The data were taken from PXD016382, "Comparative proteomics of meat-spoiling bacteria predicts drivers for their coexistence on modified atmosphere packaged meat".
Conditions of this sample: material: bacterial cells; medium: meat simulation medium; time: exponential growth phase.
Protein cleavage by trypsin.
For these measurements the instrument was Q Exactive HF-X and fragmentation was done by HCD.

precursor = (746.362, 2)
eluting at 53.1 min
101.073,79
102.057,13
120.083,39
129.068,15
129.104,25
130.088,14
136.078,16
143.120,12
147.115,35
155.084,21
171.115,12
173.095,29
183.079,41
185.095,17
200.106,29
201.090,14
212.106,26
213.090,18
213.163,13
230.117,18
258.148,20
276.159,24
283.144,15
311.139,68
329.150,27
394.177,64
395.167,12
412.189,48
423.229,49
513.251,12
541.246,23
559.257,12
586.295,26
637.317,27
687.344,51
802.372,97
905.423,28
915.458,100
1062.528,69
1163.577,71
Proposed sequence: EAQTFIDTYFEK, confident
Molecular formula: C69H98N14O23 | Calculated monoisotopic mass: 1490.6929 Da | Backbone bonds with an ion: 10 of 11 | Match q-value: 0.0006 | Residues the ladder does not order: E1-A2
Marked peaks: 915.458 -> y(7) | 802.372 -> y(6) | 101.073 -> imm(Q) | 1163.577 -> y(9) | 1062.528 -> y(8) | 311.139 -> b(3)-H2O | 687.344 -> y(5) | 423.229 -> y(3) | 412.189 -> b(4)-H2O | 183.079 -> b(2)-H2O | 120.083 -> imm(F) | 147.115 -> y(1) | 173.095 -> a(2) | 200.106 -> AQ internal | 329.150 -> b(3) | 637.317 -> y(10)-H2O^2 | 586.295 -> y(4) | 212.106 -> QT-H2O internal | 129.104 -> y(1)-H2O | 276.159 -> y(2) | 258.148 -> y(2)-H2O | 230.117 -> QT internal | 136.078 -> imm(Y) | 201.090 -> b(2) | 130.088 -> y(1)-NH3 | 102.057 -> a(1) | 559.257 -> b(5)-H2O